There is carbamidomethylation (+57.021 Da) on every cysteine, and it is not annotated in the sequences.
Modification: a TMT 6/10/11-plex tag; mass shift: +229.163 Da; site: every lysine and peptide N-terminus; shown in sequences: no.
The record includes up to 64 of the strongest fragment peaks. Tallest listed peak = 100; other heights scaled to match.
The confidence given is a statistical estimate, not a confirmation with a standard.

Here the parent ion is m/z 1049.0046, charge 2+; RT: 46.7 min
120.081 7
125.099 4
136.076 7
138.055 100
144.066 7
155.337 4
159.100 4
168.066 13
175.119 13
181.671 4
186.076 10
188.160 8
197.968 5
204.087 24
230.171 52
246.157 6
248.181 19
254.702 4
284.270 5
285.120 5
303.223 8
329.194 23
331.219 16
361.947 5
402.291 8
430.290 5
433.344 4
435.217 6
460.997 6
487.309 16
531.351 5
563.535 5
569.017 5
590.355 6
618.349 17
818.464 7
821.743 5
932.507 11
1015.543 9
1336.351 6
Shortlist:
1. TVGMLSNM[Oxidation]ISFYDM[Oxidation]AR - 0.99
Mods: oxidation on M8 and oxidation on M14
Chemical formula: C87[13C]4H146N21[15N]O28S3
Source protein: V-type proton ATPase catalytic subunit A (Atp6v1a, A0A1W2Q641)
Position in protein: 583-598
Order not fixed by the main ion series: L5-S6, M8-M14
Fragment annotation: 120.081 -> imm F; 136.076 -> imm Y; 175.119 -> y1; 230.171 -> cleaved tag; 246.157 -> y2; 303.223 -> a1; 329.194 -> y3-CH4SO; 331.219 -> b1; 402.291 -> a2; 430.290 -> b2; 487.309 -> b3; 590.355 -> a4; 618.349 -> b4; 818.464 -> b6; 932.507 -> b7; 1015.543 -> b8-CH4SO

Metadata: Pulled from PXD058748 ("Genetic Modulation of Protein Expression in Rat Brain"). Species sampled: Rattus norvegicus. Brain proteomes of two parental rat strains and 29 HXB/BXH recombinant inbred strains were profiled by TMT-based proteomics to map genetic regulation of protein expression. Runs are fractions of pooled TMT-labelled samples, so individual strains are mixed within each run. Sample details: material: whole brain. Proteins were subjected to digestion with trypsin. Instrument: Orbitrap Fusion (fragmentation by HCD).